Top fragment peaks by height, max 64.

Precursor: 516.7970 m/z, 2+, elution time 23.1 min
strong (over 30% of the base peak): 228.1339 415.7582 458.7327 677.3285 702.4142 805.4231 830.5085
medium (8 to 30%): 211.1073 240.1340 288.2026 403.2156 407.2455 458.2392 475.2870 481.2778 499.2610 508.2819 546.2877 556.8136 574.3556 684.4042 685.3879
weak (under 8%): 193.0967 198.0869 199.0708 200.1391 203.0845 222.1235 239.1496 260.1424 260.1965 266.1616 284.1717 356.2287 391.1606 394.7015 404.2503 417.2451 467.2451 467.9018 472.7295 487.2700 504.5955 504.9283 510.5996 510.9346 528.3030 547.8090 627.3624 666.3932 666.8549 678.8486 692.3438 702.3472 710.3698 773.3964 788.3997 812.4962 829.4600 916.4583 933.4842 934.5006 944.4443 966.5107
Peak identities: b2 (203.0845) | y2 (260.1965) | y4 (404.2503) | y8-NH3++ (407.2455) | y8++ (415.7582) | y5 (475.2870) | y9++ (481.2778) | precursor-NH3++ (508.2819) | y6 (574.3556) | y7-H2O (684.4042) | y7-NH3 (685.3879) | y7 (702.4142) | b8 (773.3964) | y8-H2O (812.4962) | y8 (830.5085)
Best candidate: AMKQVAGSLK
Confidence: 99%
PTMs: none | Formula: C44H81N13O13S | Theoretical neutral mass: 1031.5798 Da | Precursor error: -0.3 ppm | Source protein: ATP synthase subunit alpha (CTHT_0073120, G0SHR7) | Organism: Chaetomium thermophilum | Neutral mass: 1031.579 Da | Order taken from the database: G7-S8, L9-K10
Probable co-eluting peptide: VQKMEELR, 2+, precursor 516.78. Ions: b2 (228.1339) | y2 (288.2026) | b3 (356.2287) | y3 (417.2451) | b4 (487.2700) | y4 (546.2877) | y5 (677.3285) | y6 (805.4231) | y7 (933.4842)

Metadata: Taxonomy: Thermochaetoides thermophila. Experimental condition: material: purified mitochondrial complex I. Proteins were subjected to digestion with trypsin. Acquisition: HCD on Orbitrap Fusion Lumos.